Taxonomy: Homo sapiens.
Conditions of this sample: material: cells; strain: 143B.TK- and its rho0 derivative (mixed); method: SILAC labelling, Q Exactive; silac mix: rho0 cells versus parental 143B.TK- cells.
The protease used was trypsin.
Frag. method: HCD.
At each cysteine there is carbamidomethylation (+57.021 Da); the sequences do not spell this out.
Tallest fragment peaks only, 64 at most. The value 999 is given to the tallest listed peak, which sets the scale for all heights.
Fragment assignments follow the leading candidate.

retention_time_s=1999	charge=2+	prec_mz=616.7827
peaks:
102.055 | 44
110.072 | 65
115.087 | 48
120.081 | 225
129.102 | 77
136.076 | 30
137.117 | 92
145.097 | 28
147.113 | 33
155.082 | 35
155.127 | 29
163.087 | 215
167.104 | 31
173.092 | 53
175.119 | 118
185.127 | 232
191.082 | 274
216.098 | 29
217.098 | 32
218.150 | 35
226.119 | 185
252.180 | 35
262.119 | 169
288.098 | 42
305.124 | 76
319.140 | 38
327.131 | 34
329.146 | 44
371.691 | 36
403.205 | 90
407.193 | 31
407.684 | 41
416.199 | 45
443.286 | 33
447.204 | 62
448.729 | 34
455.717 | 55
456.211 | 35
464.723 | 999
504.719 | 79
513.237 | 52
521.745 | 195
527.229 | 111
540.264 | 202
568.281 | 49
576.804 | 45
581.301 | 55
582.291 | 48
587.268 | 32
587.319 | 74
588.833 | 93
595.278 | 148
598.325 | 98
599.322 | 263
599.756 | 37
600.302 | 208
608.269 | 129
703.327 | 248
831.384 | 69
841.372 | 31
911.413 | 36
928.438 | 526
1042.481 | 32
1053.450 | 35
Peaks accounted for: 110.072 -> H immonium, 120.081 -> F immonium, 136.076 -> Y immonium, 163.087 -> a1, 175.119 -> y1, 191.082 -> b1, 226.119 -> internal PQ, 288.098 -> b2-NH3, 305.124 -> b2, 403.205 -> y3, 407.684 -> y6-NH3++, 416.199 -> y6++, 456.211 -> y7-NH3++, 464.723 -> y7++, 513.237 -> y8-NH3++, 521.745 -> y8++, 540.264 -> y4, 608.269 -> precursor-NH3++, 703.327 -> y5, 831.384 -> y6, 911.413 -> y7-NH3, 928.438 -> y7, 1042.481 -> y8
First choice: (+43.01)-FNPQYHNNR [99%]
PTMs: carbamylation on the N-terminus; Formula: C53H73N19O16; Calculated mass: 1231.5483 Da; Precursor error: +2.1 ppm; Bonds covered: 7 of 8; Protein match: SPATS2-like protein (SPATS2L, Q9NUQ6); Observed mass: 1231.551 Da; Residues the ladder does not order: none